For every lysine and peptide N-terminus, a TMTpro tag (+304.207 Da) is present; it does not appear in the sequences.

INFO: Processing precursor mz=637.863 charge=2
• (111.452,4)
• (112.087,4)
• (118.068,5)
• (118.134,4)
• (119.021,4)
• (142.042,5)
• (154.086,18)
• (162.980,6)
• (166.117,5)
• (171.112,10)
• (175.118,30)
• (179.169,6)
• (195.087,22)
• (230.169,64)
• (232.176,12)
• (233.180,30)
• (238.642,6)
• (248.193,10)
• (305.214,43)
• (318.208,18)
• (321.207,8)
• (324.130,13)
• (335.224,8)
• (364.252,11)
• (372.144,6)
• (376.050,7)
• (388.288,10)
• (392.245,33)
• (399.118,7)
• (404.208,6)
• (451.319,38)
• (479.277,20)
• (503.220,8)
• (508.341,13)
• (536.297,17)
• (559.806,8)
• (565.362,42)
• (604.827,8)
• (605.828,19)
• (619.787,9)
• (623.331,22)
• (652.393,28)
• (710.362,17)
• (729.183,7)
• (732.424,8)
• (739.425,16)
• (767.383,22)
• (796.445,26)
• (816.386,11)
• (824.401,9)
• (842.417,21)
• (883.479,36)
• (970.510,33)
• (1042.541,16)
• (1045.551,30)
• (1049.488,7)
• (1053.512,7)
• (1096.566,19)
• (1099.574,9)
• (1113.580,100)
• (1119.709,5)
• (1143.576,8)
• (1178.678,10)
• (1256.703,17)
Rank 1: SSGSSGGK [0.99]
Formula: C40[13C]14H93N11[15N]4O19
Monoisotopic mass: 1273.7123 Da
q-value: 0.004
Protein: Apoptosis-inducing factor 1, mitochondrial (Aifm1, Q9Z0X1)
Protein's organism: Mus musculus
Measured neutral mass: 1273.711 Da
Cleavage: one end was not made by the enzyme
Residues whose order the peaks leave open: none
Assignments:
  305.214 intact tag
  565.362 y3
  451.319 y1
  883.479 y7
  392.245 b1
  652.393 y4
  796.445 y6
  623.331 b4
  767.383 b6
  479.277 b2
  536.297 b3
  710.362 b5
  739.425 y5
  508.341 y2
  364.252 a1
  824.401 b7

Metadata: Taxon: Mus musculus. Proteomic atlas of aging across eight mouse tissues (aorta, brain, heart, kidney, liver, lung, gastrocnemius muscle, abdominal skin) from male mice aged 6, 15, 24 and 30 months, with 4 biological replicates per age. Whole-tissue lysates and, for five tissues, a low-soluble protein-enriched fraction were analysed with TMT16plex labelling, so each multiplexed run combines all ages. Digestion protease: trypsin. Instrument: Orbitrap Fusion Lumos.